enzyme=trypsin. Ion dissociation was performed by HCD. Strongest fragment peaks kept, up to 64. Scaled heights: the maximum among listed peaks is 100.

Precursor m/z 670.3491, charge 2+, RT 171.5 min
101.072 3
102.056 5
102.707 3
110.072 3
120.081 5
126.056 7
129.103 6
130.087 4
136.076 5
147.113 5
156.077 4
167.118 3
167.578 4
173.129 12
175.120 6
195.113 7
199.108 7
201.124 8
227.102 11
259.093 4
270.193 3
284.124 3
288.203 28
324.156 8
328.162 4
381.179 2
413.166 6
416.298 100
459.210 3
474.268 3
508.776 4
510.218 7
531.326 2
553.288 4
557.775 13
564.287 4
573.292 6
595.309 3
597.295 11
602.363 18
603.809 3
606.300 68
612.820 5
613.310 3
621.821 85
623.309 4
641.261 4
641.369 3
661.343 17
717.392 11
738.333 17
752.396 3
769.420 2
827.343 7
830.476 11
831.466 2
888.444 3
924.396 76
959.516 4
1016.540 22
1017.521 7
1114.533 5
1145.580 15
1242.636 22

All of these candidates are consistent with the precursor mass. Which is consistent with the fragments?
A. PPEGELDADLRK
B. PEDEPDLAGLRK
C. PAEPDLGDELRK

(A)
Matched b and y ions: 21 for A, 7 for B and 10 for C.

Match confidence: confident
Fragment matches: 416.298: y3; 621.821: y11^2; 924.396: b9; 1242.636: y11; 1016.540: y9; 602.363: y5; 738.333: b7; 661.343: prec-H2O^2; 1145.580: y10; 597.295: b11^2; 830.476: y7; 717.392: y6; 227.102: int(PE); 324.156: b3; 195.113: b2; 510.218: b5; 199.108: int(PE-CO); 413.166: int(PEGE); 129.103: y1-H2O; 573.292: y10^2; 147.113: y1; 612.820: y11-H2O^2; 102.056: imm(E); 564.287: y10-H2O^2; 130.087: y1-NH3; 623.309: b6; 959.516: y8; 508.776: y9^2; 284.124: int(PEG); 167.118: a2; 613.310: y11-NH3^2; 270.193: int(LR); 595.309: a6; 531.326: y4; 381.179: b4